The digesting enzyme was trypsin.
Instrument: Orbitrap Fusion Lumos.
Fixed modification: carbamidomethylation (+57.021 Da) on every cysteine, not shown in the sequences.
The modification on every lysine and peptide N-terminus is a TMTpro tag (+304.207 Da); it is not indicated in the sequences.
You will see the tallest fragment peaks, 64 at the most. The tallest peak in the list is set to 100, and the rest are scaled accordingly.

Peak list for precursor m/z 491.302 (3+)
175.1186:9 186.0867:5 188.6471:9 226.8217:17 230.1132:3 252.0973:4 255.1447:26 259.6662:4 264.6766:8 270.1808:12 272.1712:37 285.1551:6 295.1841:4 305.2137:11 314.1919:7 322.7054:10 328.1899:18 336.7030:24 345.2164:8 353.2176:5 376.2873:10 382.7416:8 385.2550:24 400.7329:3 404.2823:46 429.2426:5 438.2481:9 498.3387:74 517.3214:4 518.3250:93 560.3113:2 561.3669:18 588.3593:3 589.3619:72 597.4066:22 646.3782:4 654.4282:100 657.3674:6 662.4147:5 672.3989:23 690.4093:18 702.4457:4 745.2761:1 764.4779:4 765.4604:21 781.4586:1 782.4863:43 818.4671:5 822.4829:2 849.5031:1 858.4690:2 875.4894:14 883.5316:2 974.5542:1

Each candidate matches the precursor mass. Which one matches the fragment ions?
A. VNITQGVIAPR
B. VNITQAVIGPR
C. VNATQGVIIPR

Option C: VNATQGVIIPR. Matched b and y ions per candidate: 4 for A, 4 for B and 15 for C.

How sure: 99%
Peak annotations:
ion	m/z
y1	175.1186
NA internal	186.0867
TQ internal	230.1132
y2-17	255.1447
GVI internal	270.1808
y2	272.1712
QGV internal	285.1551
y8(3+)	295.1841
tag ion	305.2137
a1	376.2873
y3	385.2550
b1	404.2823
y4	498.3387
b2	518.3250
a3	561.3669
b3	589.3619
y5	597.4066
y6	654.4282
a4	662.4147
b4-18	672.3989
b4	690.4093
y7-17	765.4604
y7	782.4863
b5	818.4671
b6-17	858.4690
b6	875.4894
y8	883.5316
b7	974.5542